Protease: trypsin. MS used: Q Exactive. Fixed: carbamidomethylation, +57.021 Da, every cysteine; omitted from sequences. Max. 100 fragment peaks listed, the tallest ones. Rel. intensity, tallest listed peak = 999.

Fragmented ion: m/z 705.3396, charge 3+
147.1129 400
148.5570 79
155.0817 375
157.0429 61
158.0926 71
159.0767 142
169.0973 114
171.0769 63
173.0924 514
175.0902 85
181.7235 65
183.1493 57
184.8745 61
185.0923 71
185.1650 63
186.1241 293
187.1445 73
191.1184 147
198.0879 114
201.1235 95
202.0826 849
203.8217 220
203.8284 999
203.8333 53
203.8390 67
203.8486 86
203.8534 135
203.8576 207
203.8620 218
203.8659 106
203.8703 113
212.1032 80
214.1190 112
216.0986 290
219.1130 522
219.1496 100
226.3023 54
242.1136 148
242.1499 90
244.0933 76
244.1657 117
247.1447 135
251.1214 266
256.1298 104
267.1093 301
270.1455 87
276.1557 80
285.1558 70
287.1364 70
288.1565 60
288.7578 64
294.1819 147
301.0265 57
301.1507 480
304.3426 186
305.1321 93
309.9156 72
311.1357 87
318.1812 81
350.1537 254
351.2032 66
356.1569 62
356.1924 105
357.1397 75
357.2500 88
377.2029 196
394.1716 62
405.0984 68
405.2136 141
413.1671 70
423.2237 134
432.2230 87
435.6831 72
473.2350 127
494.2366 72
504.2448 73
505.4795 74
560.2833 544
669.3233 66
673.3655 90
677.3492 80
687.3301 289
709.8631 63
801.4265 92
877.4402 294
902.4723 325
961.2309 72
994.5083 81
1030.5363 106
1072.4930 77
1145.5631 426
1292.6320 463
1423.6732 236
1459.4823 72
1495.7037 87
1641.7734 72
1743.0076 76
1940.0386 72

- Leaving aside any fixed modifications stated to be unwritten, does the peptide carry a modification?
  None.

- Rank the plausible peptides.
  ATSNVFAMFDQTQIHEFK (confident, 99%)

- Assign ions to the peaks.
  m/z 147.11: y1
m/z 294.18: y2
m/z 423.22: y3
m/z 560.28: y4
m/z 673.37: y5
m/z 801.43: y6
m/z 902.47: y7
m/z 1030.54: y8
m/z 1145.56: y9
m/z 1292.63: y10
m/z 1423.67: y11
m/z 1641.77: y13
m/z 173.09: b2
m/z 473.24: b5
m/z 405.21: y3-H2O
m/z 155.08: b2-H2O
m/z 242.11: b3-H2O
m/z 356.16: b4-H2O
m/z 357.14: b4-NH3
m/z 301.15: internal SNV
m/z 318.18: internal VFA
m/z 350.15: internal FAM
m/z 432.22: internal NVFA

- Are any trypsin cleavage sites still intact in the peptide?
  No missed sites.

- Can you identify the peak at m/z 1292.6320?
  Assignment for m/z 1292.6320: y10, i.e. the last 10 residues (FDQTQIHEFK), charge 1+.

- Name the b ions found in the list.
  b2 and b5.

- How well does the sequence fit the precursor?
  The theoretical value, m/z 705.3386, yields a relative error of +1.5 ppm.